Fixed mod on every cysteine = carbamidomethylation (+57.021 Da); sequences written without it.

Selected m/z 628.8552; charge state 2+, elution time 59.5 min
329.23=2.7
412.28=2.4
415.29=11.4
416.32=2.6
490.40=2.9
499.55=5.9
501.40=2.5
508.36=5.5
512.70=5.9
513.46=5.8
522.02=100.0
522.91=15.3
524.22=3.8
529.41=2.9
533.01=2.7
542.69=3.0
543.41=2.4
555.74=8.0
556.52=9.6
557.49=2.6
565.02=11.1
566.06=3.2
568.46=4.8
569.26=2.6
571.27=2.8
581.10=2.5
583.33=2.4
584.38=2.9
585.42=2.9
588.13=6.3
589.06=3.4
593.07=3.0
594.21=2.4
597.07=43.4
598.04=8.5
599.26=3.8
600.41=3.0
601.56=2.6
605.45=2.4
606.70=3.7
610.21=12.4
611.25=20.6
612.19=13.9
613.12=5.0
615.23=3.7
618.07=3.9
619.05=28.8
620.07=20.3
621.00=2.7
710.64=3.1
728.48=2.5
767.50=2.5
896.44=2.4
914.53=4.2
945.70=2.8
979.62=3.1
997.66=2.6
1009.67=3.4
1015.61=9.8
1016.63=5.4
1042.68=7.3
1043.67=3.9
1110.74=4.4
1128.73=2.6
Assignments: no assignments
Leading candidate: no reliable match

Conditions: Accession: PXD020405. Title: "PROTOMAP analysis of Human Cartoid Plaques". The sample was taken from Homo sapiens. Recorded for this sample: material: carotid atherosclerotic plaque tissue; clinical group: carotid atherosclerosis; method: SDS-PAGE in-gel tryptic digest, label-free LC-MS/MS; fraction: gel band 10. The proteins underwent trypsin digestion. Ion dissociation was performed by CID. The fragment scans are low resolution (about ±0.5 m/z).